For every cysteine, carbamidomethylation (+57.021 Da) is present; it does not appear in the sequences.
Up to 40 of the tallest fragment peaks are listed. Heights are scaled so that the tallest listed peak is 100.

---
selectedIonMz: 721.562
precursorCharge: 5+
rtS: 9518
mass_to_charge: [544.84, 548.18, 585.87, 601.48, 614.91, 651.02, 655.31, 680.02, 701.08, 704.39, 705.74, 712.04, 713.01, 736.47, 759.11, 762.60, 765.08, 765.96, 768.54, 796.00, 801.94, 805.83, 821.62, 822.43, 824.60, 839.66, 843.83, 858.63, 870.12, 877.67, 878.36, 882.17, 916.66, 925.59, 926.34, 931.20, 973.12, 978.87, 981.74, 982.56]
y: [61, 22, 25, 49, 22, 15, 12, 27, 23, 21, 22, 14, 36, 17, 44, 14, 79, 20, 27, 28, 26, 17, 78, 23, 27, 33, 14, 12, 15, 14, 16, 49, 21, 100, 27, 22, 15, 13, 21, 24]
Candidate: GDIHAVESHGNQLLGLLSDMDTVLGSDSHFLLGR
Match confidence: very likely
PTMs: none; Cleavages seen: 10 of 33; Order taken from the database: G1-L13, D19-M20, D21-T22, G25-R34
Fragment assignments: y(10)++ (544.84), y(11)++ (601.48), y(12)++ (651.02), b(13)++ (680.02), b(7)-H2O (704.39), b(14)++ (736.47), y(14)++ (759.11), b(15)++ (765.08), b(16)++ (821.62), b(24)+++ (839.66), y(16)++ (882.17), y(17)++ (925.59)

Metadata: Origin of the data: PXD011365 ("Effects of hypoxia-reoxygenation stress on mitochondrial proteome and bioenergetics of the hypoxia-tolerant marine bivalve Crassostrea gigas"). Organism: Magallana gigas. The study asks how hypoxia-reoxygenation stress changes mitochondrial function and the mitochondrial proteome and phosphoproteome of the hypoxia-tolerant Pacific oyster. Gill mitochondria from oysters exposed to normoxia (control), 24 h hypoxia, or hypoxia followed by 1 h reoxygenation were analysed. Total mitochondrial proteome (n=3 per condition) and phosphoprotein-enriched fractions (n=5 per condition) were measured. The sample: material: gill mitochondria; extract: phosphoprotein-enriched mitochondrial proteins. The digest was prepared with trypsin. Fragmentation was done with CID. Expect fragment mass errors of up to 0.5 m/z.